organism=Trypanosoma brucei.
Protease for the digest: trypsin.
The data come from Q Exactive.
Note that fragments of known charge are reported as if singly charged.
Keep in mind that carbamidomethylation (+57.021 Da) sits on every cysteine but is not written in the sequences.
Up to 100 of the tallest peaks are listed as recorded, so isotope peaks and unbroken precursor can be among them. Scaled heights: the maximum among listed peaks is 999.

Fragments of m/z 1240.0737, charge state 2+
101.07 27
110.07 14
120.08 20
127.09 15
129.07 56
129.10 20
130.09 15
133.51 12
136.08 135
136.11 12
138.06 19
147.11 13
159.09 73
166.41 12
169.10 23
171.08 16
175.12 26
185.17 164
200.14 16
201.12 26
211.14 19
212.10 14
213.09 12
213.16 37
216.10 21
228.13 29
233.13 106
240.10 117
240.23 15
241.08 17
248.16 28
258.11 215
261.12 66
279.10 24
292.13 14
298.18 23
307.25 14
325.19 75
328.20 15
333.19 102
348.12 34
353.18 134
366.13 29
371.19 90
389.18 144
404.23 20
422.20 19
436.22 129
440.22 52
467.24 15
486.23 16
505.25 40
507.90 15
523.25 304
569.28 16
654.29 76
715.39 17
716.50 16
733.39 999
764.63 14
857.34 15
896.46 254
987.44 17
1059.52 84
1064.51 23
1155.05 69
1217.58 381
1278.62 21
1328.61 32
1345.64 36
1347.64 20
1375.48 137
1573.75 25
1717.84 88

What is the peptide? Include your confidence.
EQLSTMTDDLQGTYYPLSGMTK
P(correct): 0.99

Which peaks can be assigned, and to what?
147.11 y(1), 248.16 y(2), 436.22 y(4), 523.25 y(5), 733.39 y(7), 896.46 y(8), 1059.52 y(9), 1217.58 y(11), 1345.64 y(12), 1573.75 y(14), 258.11 b(2), 371.19 b(3), 129.10 y(1)-H2O, 130.09 y(1)-NH3, 505.25 y(5)-H2O, 715.39 y(7)-H2O, 1328.61 y(12)-NH3, 240.10 b(2)-H2O, 241.08 b(2)-NH3, 353.18 b(3)-H2O, 440.22 b(4)-H2O, 201.12 int LS, 211.14 int PL, 233.13 int YP-CO, 261.12 int YP, 389.18 int LSGM, 486.23 int PLSGM, 101.07 Q immonium, 136.08 Y immonium